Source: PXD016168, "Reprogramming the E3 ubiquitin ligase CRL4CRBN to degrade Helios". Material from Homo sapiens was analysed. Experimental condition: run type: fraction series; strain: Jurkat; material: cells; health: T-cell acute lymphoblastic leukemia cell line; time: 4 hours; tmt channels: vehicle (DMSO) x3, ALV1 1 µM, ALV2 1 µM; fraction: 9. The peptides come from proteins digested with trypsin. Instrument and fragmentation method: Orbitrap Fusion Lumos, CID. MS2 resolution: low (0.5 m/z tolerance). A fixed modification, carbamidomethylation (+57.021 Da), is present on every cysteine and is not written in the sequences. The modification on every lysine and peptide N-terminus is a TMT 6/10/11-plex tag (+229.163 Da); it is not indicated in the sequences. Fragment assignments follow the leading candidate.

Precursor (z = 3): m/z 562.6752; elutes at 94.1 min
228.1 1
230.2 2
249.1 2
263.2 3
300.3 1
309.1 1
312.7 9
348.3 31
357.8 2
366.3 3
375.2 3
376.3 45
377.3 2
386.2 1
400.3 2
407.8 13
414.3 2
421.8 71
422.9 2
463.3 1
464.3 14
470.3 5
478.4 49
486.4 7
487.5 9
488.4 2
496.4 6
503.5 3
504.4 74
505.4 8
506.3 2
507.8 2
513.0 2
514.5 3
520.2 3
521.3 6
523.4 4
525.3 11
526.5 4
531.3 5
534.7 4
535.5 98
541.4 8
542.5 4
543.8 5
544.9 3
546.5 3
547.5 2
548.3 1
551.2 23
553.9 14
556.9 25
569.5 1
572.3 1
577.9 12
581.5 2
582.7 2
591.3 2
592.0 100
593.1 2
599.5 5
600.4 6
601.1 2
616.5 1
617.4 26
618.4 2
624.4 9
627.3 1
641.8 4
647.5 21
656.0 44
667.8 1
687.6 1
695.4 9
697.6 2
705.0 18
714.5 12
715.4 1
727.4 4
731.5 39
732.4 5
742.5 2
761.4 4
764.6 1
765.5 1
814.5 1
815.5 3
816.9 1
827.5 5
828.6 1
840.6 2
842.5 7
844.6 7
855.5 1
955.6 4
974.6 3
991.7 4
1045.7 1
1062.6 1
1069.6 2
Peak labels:
b3^2: 263.2
b4^2: 312.7
b5^2: 348.3
y4^2: 366.3
y1: 376.3
y1 isotope: 377.3
b6^2: 421.8
b7^2: 478.4
y2-H2O: 486.4
y6^2: 496.4
y2: 504.4
y2 isotope: 505.4
b3: 525.3
b3 isotope: 526.5
b8^2: 535.5
p-H2O^3: 556.9
y8^2: 581.5
b9^2: 592.0
y3-NH3: 600.4
y3: 617.4
y3 isotope: 618.4
b4: 624.4
b10^2: 656.0
b5: 695.4
y4-NH3: 714.5
y4-NH3 isotope: 715.4
y4: 731.5
y4 isotope: 732.4
y5-NH3: 827.5
y5-NH3 isotope: 828.6
b6: 842.5
y5: 844.6
b7: 955.6
y6-NH3: 974.6
y6: 991.7
Top candidate: GTHVAFLNLQK - 99%
Molecular formula: C72[13C]8H130N18[15N]2O19; Precursor mass error: +0.4 ppm; Matched intensity: 74%; Bond coverage: 8 of 10; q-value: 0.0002; Taxon: Homo sapiens